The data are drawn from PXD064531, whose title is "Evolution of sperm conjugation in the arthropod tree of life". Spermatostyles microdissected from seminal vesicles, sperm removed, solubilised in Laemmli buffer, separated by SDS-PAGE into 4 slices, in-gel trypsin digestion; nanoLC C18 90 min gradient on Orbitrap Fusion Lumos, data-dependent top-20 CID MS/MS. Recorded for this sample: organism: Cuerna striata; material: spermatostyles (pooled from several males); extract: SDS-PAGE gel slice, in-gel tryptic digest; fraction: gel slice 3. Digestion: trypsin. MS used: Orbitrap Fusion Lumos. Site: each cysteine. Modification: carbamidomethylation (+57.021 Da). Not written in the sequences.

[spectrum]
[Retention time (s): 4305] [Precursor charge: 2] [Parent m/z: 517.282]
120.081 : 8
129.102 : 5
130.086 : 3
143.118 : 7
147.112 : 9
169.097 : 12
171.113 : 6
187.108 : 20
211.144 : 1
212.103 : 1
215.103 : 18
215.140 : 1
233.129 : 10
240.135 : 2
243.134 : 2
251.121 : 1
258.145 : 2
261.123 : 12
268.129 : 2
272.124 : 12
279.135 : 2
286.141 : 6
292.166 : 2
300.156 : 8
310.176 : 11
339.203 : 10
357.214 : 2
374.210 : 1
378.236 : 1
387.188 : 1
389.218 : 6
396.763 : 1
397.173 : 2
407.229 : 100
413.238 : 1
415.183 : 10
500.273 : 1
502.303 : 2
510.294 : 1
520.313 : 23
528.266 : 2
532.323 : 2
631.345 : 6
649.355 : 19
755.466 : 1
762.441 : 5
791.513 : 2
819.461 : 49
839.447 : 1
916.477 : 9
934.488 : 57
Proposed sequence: VDGLELPYK - confident
PTMs: none
Chemical formula: C48H76N10O15
Monoisotopic mass: 1032.5492 Da
Termini: one end was not made by the enzyme
Order not fixed by the main ion series: none
Peak assignments:
m/z 147.112: y1+
m/z 310.176: y2+
m/z 407.229: y3+
m/z 520.313: y4+
m/z 649.355: y5+
m/z 762.441: y6+
m/z 819.461: y7+
m/z 934.488: y8+
m/z 215.103: b2+
m/z 272.124: b3+
m/z 129.102: y1-H2O+
m/z 130.086: y1-NH3+
m/z 292.166: y2-H2O+
m/z 389.218: y3-H2O+
m/z 502.303: y4-H2O+
m/z 631.345: y5-H2O+
m/z 916.477: y8-H2O+
m/z 187.108: a2+
m/z 143.118: int GL-CO
m/z 171.113: int GL
m/z 211.144: int LP
m/z 215.140: int LE-CO
m/z 233.129: int PY-CO
m/z 243.134: int LE
m/z 261.123: int PY
m/z 286.141: int DGL
m/z 300.156: int GLE
m/z 374.210: int LPY
m/z 413.238: int GLEL
m/z 415.183: int DGLE